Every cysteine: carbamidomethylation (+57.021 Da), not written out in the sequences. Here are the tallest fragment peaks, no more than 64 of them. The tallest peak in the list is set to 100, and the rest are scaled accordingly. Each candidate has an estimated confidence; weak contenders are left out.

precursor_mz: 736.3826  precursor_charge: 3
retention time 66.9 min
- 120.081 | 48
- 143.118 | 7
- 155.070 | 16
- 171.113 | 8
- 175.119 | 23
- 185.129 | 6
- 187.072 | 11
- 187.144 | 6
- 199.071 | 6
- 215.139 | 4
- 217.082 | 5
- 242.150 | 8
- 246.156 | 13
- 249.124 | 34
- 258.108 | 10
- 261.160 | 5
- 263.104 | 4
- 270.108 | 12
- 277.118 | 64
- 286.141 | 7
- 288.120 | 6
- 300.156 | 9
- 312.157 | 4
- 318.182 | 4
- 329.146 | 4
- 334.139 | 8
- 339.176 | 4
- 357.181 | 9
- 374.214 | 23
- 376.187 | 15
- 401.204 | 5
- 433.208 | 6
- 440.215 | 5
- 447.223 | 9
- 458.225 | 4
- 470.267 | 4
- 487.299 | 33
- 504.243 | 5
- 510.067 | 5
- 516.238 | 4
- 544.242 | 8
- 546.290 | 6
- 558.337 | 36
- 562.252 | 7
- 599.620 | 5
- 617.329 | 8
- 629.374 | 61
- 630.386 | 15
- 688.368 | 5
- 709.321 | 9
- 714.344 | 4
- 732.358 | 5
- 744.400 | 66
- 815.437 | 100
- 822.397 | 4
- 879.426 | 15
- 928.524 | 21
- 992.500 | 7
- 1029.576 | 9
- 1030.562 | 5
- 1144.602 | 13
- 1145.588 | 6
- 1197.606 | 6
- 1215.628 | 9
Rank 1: FEVADFLGLADTLADAAIQAR, secure, 99%
Modified residues: none
Formula: C99H155N25O32
Calculated monoisotopic mass: 2206.1270 Da
Precursor error: -0.5 ppm
Share of listed intensity explained: 86%
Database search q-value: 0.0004
Neutral mass: 2206.126 Da
Stretches of unproven order: F1-E2
Interpreted peaks: y1+ at 175.119, y2+ at 246.156, y3+ at 374.214, y4+ at 487.299, y5+ at 558.337, y6+ at 629.374, y7+ at 744.400, y8+ at 815.437, y9+ at 928.524, y10+ at 1029.576, y11+ at 1144.602, y12+ at 1215.628, b2+ at 277.118, b3+ at 376.187, b4+ at 447.223, b5+ at 562.252, b6+ at 709.321, b7+ at 822.397, b8+ at 879.426, b9+ at 992.500, y4-NH3+ at 470.267, b5-H2O+ at 544.242, a2+ at 249.124, VA-CO internal at 143.118, VA internal at 171.113, LA internal at 185.129, AD internal at 187.072, TL-CO internal at 187.144, DT-H2O internal at 199.071, TL internal at 215.139, DT internal at 217.082, IQ internal at 242.150, ADA internal at 258.108, FL internal at 261.160, DF internal at 263.104, ADT-H2O internal at 270.108, VAD internal at 286.141, ADT internal at 288.120, EVA internal at 300.156, FLG internal at 318.182, ADAA internal at 329.146, ADF internal at 334.139, LADT internal at 401.204, VADF internal at 433.208, imm(F) at 120.081

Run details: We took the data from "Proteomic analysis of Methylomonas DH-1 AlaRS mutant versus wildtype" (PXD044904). The sample is from Methylomonas sp. The study asks why a single-point mutation (L219M) in alanyl-tRNA synthetase raises lactate tolerance in the methanotroph Methylomonas sp. DH-1. Whole-cell proteomes of strains carrying wild-type AlaRS or AlaRS L219M were compared under normal growth and lactate stress. Conditions of this sample: strain: DH-1; material: cells; medium: nitrate mineral salts medium with 20% methane. Protein digestion was performed with trypsin. The instrument was Q Exactive Plus, and the fragmentation method was HCD.